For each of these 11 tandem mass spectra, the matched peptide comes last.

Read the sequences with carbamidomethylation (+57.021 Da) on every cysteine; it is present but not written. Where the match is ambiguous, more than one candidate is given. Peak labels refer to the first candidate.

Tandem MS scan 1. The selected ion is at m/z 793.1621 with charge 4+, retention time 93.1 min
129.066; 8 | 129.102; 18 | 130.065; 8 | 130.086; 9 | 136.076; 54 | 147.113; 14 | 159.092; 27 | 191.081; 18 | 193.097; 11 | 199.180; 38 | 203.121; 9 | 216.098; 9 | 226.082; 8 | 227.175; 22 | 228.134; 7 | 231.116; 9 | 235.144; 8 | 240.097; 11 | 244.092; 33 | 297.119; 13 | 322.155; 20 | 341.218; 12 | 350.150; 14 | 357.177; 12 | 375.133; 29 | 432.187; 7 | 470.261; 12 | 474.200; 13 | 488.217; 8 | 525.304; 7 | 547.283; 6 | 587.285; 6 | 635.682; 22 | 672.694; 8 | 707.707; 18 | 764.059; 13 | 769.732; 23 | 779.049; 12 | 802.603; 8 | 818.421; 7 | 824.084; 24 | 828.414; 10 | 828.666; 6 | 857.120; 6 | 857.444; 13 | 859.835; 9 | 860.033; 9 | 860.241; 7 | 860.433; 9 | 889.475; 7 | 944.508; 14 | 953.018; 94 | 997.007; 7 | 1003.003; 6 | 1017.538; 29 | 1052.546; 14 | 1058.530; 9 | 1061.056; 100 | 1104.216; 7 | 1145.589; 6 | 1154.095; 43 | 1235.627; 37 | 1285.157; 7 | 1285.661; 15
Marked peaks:
y1: 147.113
y18(2+): 953.018
y18(3+): 635.682
y19(2+): 1017.538
y20(2+): 1061.056
y20(3+): 707.707
y21(2+): 1154.095
y21(3+): 769.732
y22(2+): 1235.627
y22(3+): 824.084
y23(2+): 1285.157
b2: 227.175
b3: 341.218
b4: 470.261
y1-H2O: 129.102
y1-NH3: 130.086
y18-NH3(2+): 944.508
y20-NH3(2+): 1052.546
y21-NH3(2+): 1145.589
a2: 199.180
int. MV-CO: 203.121
int. SQ: 216.098
int. NE-H2O: 226.082
int. LN: 228.134
int. MV: 231.116
int. NE: 244.092
int. YW-CO: 322.155
int. YW: 350.150
int. LNE: 357.177
int. NEM: 375.133
int. NEMV: 474.200
int. LNEM: 488.217
imm. Y: 136.076
imm. W: 159.092
y23(2+) 13C: 1285.661
Suggested sequence: ILNEMVYWSEPTASQARAAFRVTSVSQK, probability 0.90
Modifications: none
Cleavages seen: 10 of 27
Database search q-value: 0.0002

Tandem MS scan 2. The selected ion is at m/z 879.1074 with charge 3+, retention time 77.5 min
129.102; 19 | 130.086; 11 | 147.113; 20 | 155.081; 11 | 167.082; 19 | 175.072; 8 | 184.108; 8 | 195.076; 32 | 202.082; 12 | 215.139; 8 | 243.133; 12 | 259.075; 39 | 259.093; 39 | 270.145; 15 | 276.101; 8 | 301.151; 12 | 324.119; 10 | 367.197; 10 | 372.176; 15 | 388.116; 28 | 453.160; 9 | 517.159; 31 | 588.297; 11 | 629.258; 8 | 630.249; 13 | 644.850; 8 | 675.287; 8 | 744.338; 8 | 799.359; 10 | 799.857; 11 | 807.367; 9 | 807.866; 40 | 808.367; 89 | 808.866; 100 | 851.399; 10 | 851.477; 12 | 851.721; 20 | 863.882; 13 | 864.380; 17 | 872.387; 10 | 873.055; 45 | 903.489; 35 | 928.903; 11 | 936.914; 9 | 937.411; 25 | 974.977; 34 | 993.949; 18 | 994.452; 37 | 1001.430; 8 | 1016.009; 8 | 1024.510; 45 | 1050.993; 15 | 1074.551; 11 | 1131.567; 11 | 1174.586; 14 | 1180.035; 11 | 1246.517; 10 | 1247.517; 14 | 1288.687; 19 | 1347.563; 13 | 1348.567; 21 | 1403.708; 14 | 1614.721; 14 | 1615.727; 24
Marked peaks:
y1: 147.113
y8: 903.489
y12: 1288.687
y12(2+): 644.850
y13: 1403.708
y18(2+): 974.977
y19(2+): 1024.510
y22(2+): 1174.586
b2: 175.072
b6: 588.297
y1-H2O: 129.102
y1-NH3: 130.086
b3-H2O: 270.145
int. SNV: 301.151
Suggested sequence: SSISNVVSEDTLDGTNLPSRTSLDK, probability 0.90
Modifications: none
Cleavages seen: 8 of 24
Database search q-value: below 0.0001

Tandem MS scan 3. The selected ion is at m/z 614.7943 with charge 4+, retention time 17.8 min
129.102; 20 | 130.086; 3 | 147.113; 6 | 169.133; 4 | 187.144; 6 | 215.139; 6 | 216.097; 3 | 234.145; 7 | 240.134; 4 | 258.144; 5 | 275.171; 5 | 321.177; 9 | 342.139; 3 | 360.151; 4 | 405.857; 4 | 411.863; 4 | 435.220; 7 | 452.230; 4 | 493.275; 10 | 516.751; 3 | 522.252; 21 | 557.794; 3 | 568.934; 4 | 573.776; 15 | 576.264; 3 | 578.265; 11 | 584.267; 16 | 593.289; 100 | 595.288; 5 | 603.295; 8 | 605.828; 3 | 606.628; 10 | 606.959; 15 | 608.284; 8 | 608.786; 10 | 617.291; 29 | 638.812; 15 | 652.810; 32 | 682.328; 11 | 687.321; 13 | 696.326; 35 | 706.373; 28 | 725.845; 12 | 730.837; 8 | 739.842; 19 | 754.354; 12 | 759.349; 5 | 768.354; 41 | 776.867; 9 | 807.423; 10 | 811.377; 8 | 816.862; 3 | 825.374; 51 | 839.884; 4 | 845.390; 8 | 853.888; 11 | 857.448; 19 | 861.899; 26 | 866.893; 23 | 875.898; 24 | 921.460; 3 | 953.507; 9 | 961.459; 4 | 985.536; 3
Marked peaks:
y1: 147.113
y2: 234.145
y3: 321.177
y4: 435.220
y5: 522.252
y6: 593.289
y7: 706.373
y8: 807.423
y9: 921.460
b8: 961.459
b9(2+): 516.751
b10(2+): 573.776
b11(2+): 617.291
b11(3+): 411.863
b12(2+): 652.810
b13(2+): 696.326
b14(2+): 739.842
b15(2+): 768.354
b16(2+): 825.374
b17(2+): 875.898
b17(3+): 584.267
y1-H2O: 129.102
y1-NH3: 130.086
y6-NH3: 576.264
y9-H2O(2+): 452.230
y13-H2O(2+): 603.295
b11-H2O(2+): 608.284
b13-H2O(2+): 687.321
b14-H2O(2+): 730.837
b15-H2O(2+): 759.349
b16-NH3(2+): 816.862
b17-H2O(2+): 866.893
int. TI-CO: 187.144
int. TI: 215.139
int. QS: 216.097
int. SANS: 360.151
b11-H2O(2+) 13C: 608.786
Suggested sequence: MQSRRSQSANSASSGNTIASNSSK, probability 0.99
Modifications: none
Cleavages seen: 16 of 23
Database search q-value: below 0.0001

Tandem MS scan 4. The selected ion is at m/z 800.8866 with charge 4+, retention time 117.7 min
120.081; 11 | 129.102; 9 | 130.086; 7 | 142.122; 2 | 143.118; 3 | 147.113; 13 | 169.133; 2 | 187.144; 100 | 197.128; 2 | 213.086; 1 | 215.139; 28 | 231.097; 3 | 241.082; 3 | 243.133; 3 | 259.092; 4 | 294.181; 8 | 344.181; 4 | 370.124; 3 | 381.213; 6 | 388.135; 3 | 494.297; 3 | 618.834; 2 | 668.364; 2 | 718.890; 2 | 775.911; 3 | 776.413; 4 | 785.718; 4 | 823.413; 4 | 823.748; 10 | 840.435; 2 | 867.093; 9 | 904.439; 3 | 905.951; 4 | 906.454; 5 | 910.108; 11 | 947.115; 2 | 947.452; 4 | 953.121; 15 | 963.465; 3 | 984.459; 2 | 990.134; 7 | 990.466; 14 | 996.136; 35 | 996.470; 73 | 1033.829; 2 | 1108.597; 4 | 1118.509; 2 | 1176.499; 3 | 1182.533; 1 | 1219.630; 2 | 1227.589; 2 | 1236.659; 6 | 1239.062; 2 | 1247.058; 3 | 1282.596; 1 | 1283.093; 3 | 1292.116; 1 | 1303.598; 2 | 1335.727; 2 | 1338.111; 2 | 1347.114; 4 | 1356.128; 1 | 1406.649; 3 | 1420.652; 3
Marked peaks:
y1: 147.113
y2: 294.181
y3: 381.213
y4: 494.297
y9: 1108.597
y10: 1236.659
y10(2+): 618.834
y11: 1335.727
y11(2+): 668.364
y12(2+): 718.890
y13(2+): 775.911
y14(2+): 840.435
y15(2+): 905.951
y16(2+): 963.465
y19(3+): 785.718
y20(3+): 823.413
y21(3+): 867.093
y22(3+): 910.108
y23(3+): 953.121
y24(3+): 996.136
y25(3+): 1033.829
b2: 215.139
b3: 344.181
y1-H2O: 129.102
y1-NH3: 130.086
y10-NH3: 1219.630
b2-H2O: 197.128
a2: 187.144
int. EE-CO: 231.097
int. EE-H2O: 241.082
int. LE: 243.133
int. EE: 259.092
int. EEE-H2O: 370.124
int. EEE: 388.135
imm. F: 120.081
y13(2+) 13C: 776.413
y20(3+) 13C: 823.748
y15(2+) 13C: 906.454
y24(3+) 13C: 996.470
Suggested sequence: TLEEEMLCRIDMENTVQSLREELSFK, probability 0.99
Modifications: only the fixed ones
Cleavages seen: 19 of 25
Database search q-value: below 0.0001

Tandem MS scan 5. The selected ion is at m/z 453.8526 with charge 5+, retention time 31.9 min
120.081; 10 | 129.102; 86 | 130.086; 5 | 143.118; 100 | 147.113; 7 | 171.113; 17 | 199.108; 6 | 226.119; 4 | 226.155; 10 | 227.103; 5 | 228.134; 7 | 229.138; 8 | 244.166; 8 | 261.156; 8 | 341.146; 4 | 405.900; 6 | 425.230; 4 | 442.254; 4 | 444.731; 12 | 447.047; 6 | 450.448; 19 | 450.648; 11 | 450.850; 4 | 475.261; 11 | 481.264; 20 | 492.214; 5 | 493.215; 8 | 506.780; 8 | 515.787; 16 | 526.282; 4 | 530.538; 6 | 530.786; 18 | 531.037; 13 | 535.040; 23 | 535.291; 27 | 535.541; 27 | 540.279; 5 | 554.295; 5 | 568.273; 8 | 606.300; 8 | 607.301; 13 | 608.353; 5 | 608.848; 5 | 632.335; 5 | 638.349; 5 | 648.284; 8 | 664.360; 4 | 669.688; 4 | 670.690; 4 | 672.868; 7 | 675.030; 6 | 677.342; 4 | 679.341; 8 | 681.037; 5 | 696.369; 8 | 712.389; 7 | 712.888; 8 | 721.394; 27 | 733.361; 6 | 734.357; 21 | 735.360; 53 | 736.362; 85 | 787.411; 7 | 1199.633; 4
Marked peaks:
y1: 147.113
y2: 244.166
y7(2+): 442.254
y8(2+): 515.787
y10(2+): 608.353
y10(3+): 405.900
y11(2+): 672.868
y12(2+): 721.394
y12(3+): 481.264
b2: 226.155
b6: 696.369
b10(2+): 554.295
y1-H2O: 129.102
y1-NH3: 130.086
y8-H2O(2+): 506.780
y11-NH3(2+): 664.360
y12-H2O(2+): 712.389
y12-NH3(2+): 712.888
b4-H2O(2+): 226.119
b6-NH3: 679.341
prec-NH3(5+): 450.448
int. PQD: 341.146
int. PQDNL: 568.273
imm. F: 120.081
prec-NH3(5+) 13C: 450.648
prec-NH3(5+) 13C2: 450.850
Suggested sequence: KPQDNLKPEGKFERPEKPK, probability 0.99
Modifications: none
Cleavages seen: 10 of 18
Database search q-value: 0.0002

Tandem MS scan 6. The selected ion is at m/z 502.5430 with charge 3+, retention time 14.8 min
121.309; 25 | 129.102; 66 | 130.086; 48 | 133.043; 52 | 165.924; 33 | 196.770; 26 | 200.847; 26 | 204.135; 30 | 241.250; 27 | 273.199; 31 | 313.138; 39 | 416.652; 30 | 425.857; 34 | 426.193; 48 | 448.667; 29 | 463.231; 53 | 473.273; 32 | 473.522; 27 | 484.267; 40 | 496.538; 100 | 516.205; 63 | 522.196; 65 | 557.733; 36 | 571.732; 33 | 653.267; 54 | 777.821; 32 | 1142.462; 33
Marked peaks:
y2: 204.135
y4: 463.231
y10(3+): 425.857
b4: 516.205
b5: 653.267
b8(2+): 522.196
b9: 1142.462
b9(2+): 571.732
y1-H2O: 129.102
y1-NH3: 130.086
b7-H2O(2+): 448.667
prec-H2O(3+): 496.538
imm. C(cam): 133.043
y10(3+) 13C: 426.193
Suggested sequence: DDERHTCEVCGK, probability 0.90
Modifications: only the fixed ones
Cleavages seen: 6 of 11
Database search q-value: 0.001

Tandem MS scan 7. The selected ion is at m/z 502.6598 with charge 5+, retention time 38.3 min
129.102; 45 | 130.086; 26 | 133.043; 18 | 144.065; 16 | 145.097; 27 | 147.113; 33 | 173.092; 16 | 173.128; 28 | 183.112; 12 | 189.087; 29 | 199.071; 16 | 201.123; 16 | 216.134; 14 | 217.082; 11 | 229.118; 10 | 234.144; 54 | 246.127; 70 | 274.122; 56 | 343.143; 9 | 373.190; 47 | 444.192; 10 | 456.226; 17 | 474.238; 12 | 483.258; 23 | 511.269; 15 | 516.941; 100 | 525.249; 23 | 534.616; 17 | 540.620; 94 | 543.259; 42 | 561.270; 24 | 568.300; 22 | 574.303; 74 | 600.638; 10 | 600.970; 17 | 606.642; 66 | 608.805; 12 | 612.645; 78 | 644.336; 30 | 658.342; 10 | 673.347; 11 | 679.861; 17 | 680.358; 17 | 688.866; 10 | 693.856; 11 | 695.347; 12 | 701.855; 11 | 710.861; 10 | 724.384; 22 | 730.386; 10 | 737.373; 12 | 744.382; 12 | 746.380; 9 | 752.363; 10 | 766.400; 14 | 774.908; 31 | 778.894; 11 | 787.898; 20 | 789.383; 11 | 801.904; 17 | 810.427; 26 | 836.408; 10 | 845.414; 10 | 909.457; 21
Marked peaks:
y1: 147.113
y2: 234.144
y12(2+): 688.866
y13(2+): 724.384
y13(3+): 483.258
y14(2+): 774.908
y14(3+): 516.941
y15(2+): 810.427
y15(3+): 540.620
y16(3+): 574.303
y17(3+): 612.645
b2: 274.122
b3: 373.190
b4: 474.238
b5: 561.270
b7: 789.383
y1-H2O: 129.102
y1-NH3: 130.086
y2-H2O: 216.134
y6-NH3: 695.347
y12-H2O(2+): 679.861
y12-NH3(2+): 680.358
y14-NH3(2+): 766.400
y17-H2O(2+): 909.457
b4-H2O: 456.226
b5-H2O: 543.259
a1: 133.043
a2: 246.127
int. TA-CO: 145.097
int. TA: 173.092
int. VT-CO: 173.128
int. VT-H2O: 183.112
int. TS: 189.087
int. DT-H2O: 199.071
int. VT: 201.123
int. DT: 217.082
int. LD: 229.118
Suggested sequence: CLVTSLDTATAGHGRRTQHNVSK, probability 0.99
Modifications: only the fixed ones
Cleavages seen: 12 of 22
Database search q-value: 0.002

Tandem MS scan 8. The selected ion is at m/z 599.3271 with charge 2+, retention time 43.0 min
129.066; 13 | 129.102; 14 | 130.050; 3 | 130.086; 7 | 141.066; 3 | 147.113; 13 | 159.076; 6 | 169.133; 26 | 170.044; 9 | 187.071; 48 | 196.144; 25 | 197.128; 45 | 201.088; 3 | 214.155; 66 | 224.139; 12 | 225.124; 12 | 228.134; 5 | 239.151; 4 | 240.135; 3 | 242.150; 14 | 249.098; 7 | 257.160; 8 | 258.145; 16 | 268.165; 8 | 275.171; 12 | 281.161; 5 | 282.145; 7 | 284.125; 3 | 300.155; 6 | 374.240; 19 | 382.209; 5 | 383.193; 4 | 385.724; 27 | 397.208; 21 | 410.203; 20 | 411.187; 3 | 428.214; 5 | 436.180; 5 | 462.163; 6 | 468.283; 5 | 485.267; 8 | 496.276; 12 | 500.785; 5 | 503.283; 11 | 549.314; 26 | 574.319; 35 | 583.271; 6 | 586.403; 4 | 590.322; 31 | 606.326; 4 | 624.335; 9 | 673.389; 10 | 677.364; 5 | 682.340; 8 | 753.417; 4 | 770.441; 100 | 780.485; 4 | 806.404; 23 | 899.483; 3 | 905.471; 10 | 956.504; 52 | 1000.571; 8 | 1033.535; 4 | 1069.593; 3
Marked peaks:
y1: 147.113
y2: 275.171
y3: 374.240
y4: 503.283
y5: 574.319
y6: 673.389
y7: 770.441
y7(2+): 385.724
y8: 899.483
y9: 956.504
y10: 1069.593
b2: 242.150
b4: 428.214
b6: 624.335
y1-H2O: 129.102
y1-NH3: 130.086
y2-H2O: 257.160
y2-NH3: 258.145
y4-H2O: 485.267
y7-NH3: 753.417
b2-H2O: 224.139
b2-NH3: 225.124
b3-H2O: 281.161
b3-NH3: 282.145
b4-H2O: 410.203
b4-NH3: 411.187
b6-H2O: 606.326
b7-H2O: 677.364
b8-H2O: 806.404
b9-H2O: 905.471
b10-H2O: 1033.535
a2: 214.155
prec-H2O(2+): 590.322
int. GE-CO: 159.076
int. PV-CO: 169.133
int. GE: 187.071
int. PV: 197.128
int. AE: 201.088
int. VQ: 228.134
int. PVA: 268.165
int. GEP: 284.125
int. IGE: 300.155
int. GEPV: 383.193
int. IGEP: 397.208
int. PVAEV: 496.276
Suggested sequence: QIGEPVAEVQK, probability 0.99
Modifications: none
Cleavages seen: 10 of 10
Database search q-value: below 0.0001

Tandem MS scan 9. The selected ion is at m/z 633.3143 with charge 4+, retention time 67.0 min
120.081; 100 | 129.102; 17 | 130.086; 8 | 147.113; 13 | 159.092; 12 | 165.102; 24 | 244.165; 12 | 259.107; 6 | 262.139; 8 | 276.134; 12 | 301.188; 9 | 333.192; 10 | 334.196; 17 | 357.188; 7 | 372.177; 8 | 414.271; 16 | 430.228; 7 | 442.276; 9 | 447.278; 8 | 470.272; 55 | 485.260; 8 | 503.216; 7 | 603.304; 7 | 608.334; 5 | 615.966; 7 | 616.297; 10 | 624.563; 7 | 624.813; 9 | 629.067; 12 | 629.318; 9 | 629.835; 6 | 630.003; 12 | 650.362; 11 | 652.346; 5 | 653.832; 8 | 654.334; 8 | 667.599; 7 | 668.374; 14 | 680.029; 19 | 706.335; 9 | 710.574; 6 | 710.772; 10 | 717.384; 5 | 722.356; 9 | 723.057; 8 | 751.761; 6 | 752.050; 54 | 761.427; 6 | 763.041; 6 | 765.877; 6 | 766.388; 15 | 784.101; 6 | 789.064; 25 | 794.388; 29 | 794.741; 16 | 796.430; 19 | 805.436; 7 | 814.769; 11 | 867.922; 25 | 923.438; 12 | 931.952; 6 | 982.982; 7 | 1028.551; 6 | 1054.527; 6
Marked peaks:
y1: 147.113
y2: 244.165
y3: 301.188
y4: 414.271
y9: 1028.551
y11(2+): 653.832
y12(2+): 722.356
y13(2+): 765.877
y14(2+): 794.388
y15(2+): 867.922
y16(2+): 931.952
b3: 357.188
b4: 470.272
b6: 668.374
b7: 796.430
b18(3+): 706.335
b20(3+): 763.041
y1-H2O: 129.102
y1-NH3: 130.086
y16-NH3(2+): 923.438
b6-H2O: 650.362
a4: 442.276
prec-NH3(4+): 629.067
int. QF: 276.134
imm. F: 120.081
prec-NH3(4+) 13C: 629.318
y11(2+) 13C: 654.334
Suggested sequence: REALPTQFGSHMFQSRQDLGPK, probability 0.90
Modifications: none
Cleavages seen: 13 of 21
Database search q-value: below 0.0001

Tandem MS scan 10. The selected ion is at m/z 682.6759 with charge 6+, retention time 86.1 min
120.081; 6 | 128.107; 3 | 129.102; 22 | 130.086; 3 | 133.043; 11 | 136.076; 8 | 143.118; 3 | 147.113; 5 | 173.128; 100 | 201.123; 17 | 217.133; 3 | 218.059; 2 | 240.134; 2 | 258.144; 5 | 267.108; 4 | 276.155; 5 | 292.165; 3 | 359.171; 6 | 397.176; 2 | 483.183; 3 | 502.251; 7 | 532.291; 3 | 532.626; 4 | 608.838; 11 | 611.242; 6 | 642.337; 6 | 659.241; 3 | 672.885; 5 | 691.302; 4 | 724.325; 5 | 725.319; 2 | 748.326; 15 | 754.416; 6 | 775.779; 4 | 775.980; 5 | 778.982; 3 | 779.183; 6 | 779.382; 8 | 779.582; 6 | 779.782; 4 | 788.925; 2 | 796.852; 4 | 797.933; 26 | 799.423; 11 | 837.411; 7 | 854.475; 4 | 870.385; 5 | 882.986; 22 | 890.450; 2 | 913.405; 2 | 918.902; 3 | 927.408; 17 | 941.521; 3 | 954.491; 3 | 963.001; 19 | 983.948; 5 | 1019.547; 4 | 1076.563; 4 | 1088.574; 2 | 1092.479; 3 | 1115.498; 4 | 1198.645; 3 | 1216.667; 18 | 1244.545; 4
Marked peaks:
y1: 147.113
y2: 276.155
y4: 502.251
y10: 1216.667
y10(2+): 608.838
y11(2+): 672.885
y12(2+): 754.416
y13(2+): 797.933
y13(3+): 532.291
y14(2+): 854.475
y15(2+): 882.986
y16(2+): 963.001
y16(3+): 642.337
y17(2+): 1019.547
y18(2+): 1076.563
y20(3+): 799.423
b2: 201.123
y1-H2O: 129.102
y1-NH3: 130.086
y2-H2O: 258.144
y13-H2O(2+): 788.925
y16-NH3(2+): 954.491
b7-H2O(2+): 397.176
a2: 173.128
int. CG: 218.059
int. EH: 267.108
int. YK: 292.165
int. NPF: 359.171
int. TDEH: 483.183
imm. F: 120.081
imm. C(cam): 133.043
imm. Y: 136.076
y13(3+) 13C: 532.626
Suggested sequence: SLTDEHQLLYDEHNPFNICGISYKPIYRGKPEEK, probability 0.90
Modifications: only the fixed ones
Cleavages seen: 14 of 33
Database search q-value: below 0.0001

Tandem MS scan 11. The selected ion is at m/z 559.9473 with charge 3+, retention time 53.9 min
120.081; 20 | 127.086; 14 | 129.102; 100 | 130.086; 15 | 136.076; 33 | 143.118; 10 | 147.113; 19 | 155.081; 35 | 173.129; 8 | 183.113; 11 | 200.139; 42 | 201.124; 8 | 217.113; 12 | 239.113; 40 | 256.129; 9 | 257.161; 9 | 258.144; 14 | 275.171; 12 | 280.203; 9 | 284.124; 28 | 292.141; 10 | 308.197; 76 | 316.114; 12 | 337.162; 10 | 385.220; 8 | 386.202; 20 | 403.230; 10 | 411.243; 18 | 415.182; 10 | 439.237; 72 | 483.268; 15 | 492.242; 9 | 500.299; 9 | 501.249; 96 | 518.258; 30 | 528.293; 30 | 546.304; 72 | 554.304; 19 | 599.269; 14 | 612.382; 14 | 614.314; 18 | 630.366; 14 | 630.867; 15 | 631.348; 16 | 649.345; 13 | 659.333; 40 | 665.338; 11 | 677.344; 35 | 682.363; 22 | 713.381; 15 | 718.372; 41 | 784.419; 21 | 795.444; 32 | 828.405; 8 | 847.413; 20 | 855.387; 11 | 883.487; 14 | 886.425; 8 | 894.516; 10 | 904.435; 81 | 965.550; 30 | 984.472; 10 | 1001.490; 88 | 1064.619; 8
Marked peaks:
y1: 147.113
y2: 275.171
y3: 403.230
y4: 518.258
y6: 718.372
y7: 847.413
y8: 904.435
y9: 1001.490
y9(2+): 501.249
b2: 239.113
b4(2+): 217.113
b5: 546.304
b6: 677.344
y1-H2O: 129.102
y1-NH3: 130.086
y2-H2O: 257.161
y2-NH3: 258.144
y3-H2O: 385.220
y3-NH3: 386.202
y5-NH3: 614.314
y8-H2O: 886.425
y9-H2O(2+): 492.242
b5-H2O: 528.293
b6-H2O: 659.333
a6: 649.345
int. PG-CO: 127.086
int. PG: 155.081
int. SL-CO: 173.129
int. SL-H2O: 183.113
int. SL: 201.124
int. PGE: 284.124
int. PPL: 308.197
int. PPLM: 439.237
int. PGESLD: 599.269
Suggested sequence: HTPPLMPGESLDQQK, probability 0.99
Modifications: none
Cleavages seen: 11 of 14
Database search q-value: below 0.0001

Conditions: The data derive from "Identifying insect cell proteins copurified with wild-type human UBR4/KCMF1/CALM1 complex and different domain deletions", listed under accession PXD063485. Species of origin: Trichoplusia ni. The sample: strain: High Five cells; material: purified recombinant human UBR4/KCMF1/CALM1 complex with copurified insect proteins; extract: HisTrap affinity and size-exclusion purification. Digest: trypsin. Precursors were fragmented using HCD; instrument: Orbitrap Exploris 480.